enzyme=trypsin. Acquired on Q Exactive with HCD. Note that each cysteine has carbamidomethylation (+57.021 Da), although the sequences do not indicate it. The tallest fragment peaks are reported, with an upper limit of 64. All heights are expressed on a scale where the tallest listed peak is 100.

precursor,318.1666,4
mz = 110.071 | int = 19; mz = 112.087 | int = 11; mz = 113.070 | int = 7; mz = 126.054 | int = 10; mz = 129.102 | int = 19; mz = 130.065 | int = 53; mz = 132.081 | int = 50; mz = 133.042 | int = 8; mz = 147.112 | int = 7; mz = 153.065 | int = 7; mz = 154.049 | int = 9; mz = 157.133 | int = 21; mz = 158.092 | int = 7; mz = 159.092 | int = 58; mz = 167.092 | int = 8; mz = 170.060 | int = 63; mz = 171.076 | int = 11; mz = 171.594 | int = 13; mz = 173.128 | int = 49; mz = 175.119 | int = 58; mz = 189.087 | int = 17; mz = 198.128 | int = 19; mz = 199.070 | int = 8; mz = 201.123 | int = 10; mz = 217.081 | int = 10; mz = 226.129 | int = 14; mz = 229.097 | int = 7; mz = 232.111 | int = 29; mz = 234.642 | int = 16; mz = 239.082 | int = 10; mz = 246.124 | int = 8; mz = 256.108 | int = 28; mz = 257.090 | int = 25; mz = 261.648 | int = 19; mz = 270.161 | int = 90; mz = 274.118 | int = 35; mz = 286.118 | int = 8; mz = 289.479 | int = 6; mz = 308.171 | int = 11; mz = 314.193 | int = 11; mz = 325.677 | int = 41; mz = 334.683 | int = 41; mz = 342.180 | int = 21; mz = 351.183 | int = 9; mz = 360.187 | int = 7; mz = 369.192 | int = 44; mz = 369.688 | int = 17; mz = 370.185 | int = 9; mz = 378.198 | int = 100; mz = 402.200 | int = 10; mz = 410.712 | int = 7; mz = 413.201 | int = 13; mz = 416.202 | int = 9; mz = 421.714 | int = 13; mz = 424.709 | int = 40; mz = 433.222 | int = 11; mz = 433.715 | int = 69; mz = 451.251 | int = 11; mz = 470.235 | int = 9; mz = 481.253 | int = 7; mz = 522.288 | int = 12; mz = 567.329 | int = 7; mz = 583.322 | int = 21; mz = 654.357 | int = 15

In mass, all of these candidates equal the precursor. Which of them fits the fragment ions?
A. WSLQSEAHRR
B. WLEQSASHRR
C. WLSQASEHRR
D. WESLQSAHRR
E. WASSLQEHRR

A

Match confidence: secure
Peaks accounted for: 110.07: imm H, 112.09: imm R-NH3, 158.09: y_1-NH3, 159.09: imm W, 173.13: internal-SL-CO, 175.12: y_1, 189.09: internal-SE-CO, 199.07: internal-SE-H2O, 201.12: internal-SL, 217.08: internal-SE, 226.13: y_3-NH3^2+, 234.64: y_3^2+, 246.12: a_2, 256.11: b_2-H2O, 261.65: y_4-NH3^2+, 270.16: y_4^2+, 274.12: b_2, 314.19: y_2-NH3, 325.68: y_5-H2O^2+, 334.68: y_5^2+, 369.19: b_3-H2O, 369.69: y_6-NH3^2+, 378.20: y_6^2+, 433.22: y_7-H2O^2+, 433.72: y_7-NH3^2+, 451.25: y_3-NH3, 522.29: y_4-NH3